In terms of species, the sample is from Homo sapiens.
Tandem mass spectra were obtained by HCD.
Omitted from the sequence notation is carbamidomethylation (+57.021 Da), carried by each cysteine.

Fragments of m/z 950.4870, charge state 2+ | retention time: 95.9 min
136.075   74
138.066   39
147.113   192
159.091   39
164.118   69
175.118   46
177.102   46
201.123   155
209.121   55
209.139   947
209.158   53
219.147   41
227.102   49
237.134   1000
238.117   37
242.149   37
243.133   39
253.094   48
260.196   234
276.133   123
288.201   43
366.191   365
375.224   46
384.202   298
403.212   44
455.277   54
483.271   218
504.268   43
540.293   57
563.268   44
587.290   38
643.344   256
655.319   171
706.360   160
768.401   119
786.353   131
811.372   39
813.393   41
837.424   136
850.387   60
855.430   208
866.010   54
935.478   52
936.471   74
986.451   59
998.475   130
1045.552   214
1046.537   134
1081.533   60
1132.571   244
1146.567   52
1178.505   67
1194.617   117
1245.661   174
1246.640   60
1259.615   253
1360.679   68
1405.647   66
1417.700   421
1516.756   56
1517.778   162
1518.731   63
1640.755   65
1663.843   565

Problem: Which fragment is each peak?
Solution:
ion	m/z
y1	147.113
internal-LS	201.123
a2	209.139
internal-PE	227.102
b2	237.134
internal-EI	243.133
y2	260.196
b3-H2O	366.191
y3	375.224
b3	384.202
a4	455.277
b4	483.271
y4	504.268
b5	540.293
b6	655.319
y6	706.360
b7	768.401
b8-H2O	837.424
b8	855.430
y9	1045.552
b10	1081.533
y10	1132.571
b11	1194.617
y11	1245.661
y12	1360.679
y13	1417.700
y14	1516.756
b15	1640.755
y15	1663.843

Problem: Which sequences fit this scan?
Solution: HVFVGDLSPEITTEDIK - almost certain

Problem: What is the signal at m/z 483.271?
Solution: Peak at m/z 483.271, assigned b4: the first 4 residues (HVFV), charge 1+.

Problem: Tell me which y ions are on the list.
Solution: y1, y2, y3, y4, y6, y9, y10, y11, y12, y13, y14 and y15.

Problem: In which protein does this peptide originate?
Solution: Cytotoxic granule associated RNA binding protein TIA1 (TIA1, P31483), residues 107 to 123 (not unique: other genes encoding it, 1).

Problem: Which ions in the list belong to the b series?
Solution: b2, b3, b4, b5, b6, b7, b8, b10, b11 and b15.